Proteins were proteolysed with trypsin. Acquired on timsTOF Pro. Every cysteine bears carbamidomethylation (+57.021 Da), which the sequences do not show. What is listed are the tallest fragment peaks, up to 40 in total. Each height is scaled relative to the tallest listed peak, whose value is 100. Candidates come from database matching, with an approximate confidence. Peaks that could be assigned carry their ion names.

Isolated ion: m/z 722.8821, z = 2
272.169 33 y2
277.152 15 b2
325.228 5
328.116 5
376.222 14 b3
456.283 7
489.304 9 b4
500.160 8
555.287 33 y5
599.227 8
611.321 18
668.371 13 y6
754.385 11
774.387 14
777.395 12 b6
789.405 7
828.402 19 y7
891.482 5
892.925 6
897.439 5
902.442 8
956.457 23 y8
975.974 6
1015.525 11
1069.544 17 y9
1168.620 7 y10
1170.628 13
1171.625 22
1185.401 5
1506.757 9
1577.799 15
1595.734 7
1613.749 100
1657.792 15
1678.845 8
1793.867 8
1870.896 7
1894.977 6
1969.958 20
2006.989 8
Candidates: {"YLVLQCLPADPR": "99%"}
Chemical formula: C65H105N17O18S; Precursor error: -3.3 ppm; Bonds covered: 7 of 11; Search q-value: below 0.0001; Observed mass: 1443.750 Da
Probable second peptide in the scan: VVVSGLPDDDGVIQYGHELR, charge 3, m/z 723.37; its peaks: y5 = 611.321, y6 = 774.387, y7 = 902.442, y8 = 1015.525, y10 = 1171.625, y14 = 1613.749, y17 = 1870.896, y18 = 1969.958